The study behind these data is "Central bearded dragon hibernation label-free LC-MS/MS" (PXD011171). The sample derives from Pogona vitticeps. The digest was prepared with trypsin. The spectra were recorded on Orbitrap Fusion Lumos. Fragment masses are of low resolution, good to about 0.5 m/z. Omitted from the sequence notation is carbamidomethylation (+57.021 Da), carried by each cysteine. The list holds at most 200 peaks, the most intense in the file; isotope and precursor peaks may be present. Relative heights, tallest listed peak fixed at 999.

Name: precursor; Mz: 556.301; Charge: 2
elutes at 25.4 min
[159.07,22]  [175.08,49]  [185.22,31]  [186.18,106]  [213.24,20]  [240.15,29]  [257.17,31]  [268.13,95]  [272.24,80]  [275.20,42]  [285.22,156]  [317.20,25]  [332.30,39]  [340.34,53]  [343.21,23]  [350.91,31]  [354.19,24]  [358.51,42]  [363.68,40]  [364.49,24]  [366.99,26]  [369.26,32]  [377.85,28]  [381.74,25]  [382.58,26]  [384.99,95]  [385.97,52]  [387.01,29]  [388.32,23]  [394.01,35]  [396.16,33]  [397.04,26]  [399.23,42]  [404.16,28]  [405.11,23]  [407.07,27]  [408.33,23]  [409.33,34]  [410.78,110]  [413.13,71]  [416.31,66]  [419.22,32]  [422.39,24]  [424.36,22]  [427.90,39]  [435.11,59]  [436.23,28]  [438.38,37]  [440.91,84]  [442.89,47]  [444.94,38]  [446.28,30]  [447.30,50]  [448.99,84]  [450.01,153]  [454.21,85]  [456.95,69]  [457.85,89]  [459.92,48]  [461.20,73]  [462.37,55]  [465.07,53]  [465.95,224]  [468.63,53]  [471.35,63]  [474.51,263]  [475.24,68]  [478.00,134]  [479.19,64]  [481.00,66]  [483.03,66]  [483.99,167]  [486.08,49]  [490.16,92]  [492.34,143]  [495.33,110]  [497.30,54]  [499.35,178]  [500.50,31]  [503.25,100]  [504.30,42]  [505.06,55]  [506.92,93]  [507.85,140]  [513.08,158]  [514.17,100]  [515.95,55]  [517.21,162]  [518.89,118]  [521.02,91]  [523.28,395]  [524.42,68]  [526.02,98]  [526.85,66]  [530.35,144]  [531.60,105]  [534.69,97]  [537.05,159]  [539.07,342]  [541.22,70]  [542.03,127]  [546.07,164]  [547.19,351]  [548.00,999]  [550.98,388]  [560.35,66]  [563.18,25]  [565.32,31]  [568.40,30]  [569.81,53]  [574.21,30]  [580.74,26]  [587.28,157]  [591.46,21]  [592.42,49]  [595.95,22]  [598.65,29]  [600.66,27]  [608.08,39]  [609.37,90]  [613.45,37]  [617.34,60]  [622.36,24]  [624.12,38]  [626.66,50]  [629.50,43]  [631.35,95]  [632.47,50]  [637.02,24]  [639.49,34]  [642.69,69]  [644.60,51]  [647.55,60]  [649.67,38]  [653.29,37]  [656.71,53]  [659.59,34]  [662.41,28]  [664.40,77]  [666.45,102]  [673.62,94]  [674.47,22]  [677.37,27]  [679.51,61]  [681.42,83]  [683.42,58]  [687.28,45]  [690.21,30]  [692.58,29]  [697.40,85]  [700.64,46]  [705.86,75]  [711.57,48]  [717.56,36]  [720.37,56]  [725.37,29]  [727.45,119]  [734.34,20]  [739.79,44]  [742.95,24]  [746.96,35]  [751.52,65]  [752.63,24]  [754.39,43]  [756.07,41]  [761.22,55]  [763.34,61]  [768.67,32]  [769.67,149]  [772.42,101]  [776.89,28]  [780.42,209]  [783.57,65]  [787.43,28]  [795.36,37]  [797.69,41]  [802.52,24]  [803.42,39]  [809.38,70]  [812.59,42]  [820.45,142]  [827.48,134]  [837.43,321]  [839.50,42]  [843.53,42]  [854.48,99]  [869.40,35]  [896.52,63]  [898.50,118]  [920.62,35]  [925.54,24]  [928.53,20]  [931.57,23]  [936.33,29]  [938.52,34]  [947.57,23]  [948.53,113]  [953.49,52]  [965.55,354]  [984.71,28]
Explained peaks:
275.20 y2 +KQ
332.30 y3 +G
446.28 y4 +N
503.25 y5 +G
617.34 y6 +N
827.48 y8 +PI
492.34 y9++ +R
285.22 b2 +QR
495.33 b4 +PI
609.37 b5 +N
666.45 b6 +G
780.42 b7 +N
837.43 b8 +G
965.55 b9 +K
268.13 b2-NH3
820.45 b8-NH3
947.57 b9-H2O
948.53 b9-NH3
547.19 precursor-H2O++
504.30 y5 iso1
Candidate peptides:
#1 QRPINGNGKQ: 99%
PTMs: none
Matched intensity: 17%
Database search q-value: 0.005
From protein: Glutathione S-transferase (GSTP1, A0A6J0TKK6)
Position in protein: 202-211
Stretches of unproven order: P3-I4